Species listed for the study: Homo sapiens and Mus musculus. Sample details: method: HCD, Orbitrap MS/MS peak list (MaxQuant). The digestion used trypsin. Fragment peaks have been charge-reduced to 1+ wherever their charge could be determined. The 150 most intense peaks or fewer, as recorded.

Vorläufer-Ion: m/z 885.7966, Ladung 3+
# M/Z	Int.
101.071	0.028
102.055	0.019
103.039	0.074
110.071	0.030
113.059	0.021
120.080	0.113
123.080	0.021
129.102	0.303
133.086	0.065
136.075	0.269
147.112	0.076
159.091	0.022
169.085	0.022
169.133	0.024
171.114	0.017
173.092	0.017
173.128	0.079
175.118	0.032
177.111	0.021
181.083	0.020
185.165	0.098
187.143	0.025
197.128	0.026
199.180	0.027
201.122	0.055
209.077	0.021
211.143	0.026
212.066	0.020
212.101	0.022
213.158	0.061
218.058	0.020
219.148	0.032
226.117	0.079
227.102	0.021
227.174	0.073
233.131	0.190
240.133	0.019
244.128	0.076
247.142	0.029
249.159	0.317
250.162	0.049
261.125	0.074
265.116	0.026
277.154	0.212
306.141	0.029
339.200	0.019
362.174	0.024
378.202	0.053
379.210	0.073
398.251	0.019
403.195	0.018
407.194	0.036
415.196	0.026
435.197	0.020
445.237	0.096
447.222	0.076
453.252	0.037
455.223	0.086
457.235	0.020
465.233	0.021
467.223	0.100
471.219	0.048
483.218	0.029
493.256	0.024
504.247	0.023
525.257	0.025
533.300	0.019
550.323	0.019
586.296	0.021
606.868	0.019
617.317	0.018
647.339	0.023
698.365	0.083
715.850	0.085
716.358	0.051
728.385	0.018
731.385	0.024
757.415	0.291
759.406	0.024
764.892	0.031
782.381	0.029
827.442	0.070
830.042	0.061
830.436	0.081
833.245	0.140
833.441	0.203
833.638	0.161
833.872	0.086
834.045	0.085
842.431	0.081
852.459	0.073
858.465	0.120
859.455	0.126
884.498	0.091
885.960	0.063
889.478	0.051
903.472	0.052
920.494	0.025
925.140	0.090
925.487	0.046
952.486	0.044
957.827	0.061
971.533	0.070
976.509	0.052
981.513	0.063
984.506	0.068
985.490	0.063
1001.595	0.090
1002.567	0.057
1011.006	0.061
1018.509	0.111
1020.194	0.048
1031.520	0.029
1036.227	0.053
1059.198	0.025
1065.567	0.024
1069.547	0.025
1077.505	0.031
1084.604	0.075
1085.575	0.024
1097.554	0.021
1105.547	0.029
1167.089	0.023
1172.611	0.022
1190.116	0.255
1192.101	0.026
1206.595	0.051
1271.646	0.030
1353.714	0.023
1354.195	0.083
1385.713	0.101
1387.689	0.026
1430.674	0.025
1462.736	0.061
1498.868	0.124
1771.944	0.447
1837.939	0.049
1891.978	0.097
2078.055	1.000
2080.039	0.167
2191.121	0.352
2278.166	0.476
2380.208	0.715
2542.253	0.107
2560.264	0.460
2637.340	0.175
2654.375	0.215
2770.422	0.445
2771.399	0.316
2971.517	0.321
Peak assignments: y1 147.112, y3 2+ 187.143, y9 1001.595, y13 1498.868, y16 1891.978, y17 2+ 1011.006, y18 2078.055, y19 2191.121, y20 2278.166, y21 2+ 1190.116, y22 2542.253, y22 2+ 1271.646, b2 277.154, b3 378.202, b4 465.233, y1-H2O 129.102, b4-H2O 447.222, b6-H2O 617.317, b18-NH3 2+ 1018.509, a2 249.159, imm. E 102.055, imm. Y 136.075, a2 isotope 250.162
Candidate sequences:
1. IYTSIGEDYDERVLPSITTEILK	0.90
Elemental formula: C119H191N27O41; Share of listed intensity explained: 31%; Bonds covered: 11 of 22; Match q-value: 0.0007; Measured neutral mass: 2654.368 Da; Order not shown by the fragments: D8-D10, E11-L14, P15-E20